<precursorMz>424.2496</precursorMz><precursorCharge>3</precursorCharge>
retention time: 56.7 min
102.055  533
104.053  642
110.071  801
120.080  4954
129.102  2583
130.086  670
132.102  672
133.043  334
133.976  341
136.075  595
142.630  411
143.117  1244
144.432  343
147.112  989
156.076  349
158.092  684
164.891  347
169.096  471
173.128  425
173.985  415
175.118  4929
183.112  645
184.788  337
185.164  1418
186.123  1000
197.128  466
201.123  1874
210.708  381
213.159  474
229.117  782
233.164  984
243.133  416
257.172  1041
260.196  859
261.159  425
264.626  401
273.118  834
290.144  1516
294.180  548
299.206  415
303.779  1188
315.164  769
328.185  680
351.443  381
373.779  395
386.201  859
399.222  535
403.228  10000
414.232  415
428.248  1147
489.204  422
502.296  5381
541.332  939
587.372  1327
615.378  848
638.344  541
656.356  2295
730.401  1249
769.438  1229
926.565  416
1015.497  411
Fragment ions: 175.118 [y1] | 290.144 [y2] | 403.228 [y3] | 502.296 [y4] | 615.378 [y5] | 730.401 [y6] | 186.123 [b2] | 315.164 [b3] | 428.248 [b4] | 541.332 [b5] | 656.356 [b6] | 769.438 [b7] | 158.092 [y1-NH3] | 273.118 [y2-NH3] | 386.201 [y3-NH3] | 169.096 [b2-NH3] | 638.344 [b6-H2O] | 185.164 [internal-LV-CO] | 201.123 [internal-ID-CO] | 213.159 [internal-LV] | 229.117 [internal-ID] | 243.133 [internal-EL] | 328.185 [internal-DLV] | 102.055 [E immonium]
ID: GKELIDLVLDR
P(correct): 0.99
Alternative assignments: none
Mass error: -1.8 ppm | Share of listed intensity explained: 59% | Bond coverage: 9 of 10 | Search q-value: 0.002 | Neutral mass: 1269.727 Da | Specificity: one end was not made by the enzyme | Residues the ladder does not order: G1-K2

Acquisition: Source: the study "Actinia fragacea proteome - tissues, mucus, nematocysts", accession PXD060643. Sample species: Actinia fragacea. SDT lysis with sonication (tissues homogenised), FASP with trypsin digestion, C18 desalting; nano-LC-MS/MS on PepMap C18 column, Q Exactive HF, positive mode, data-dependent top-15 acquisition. The sample: extract: SDT buffer protein extract, trypsin digest. enzyme=trypsin. The peptide ions were fragmented by HCD; the mass spectrometer was Q Exactive HF.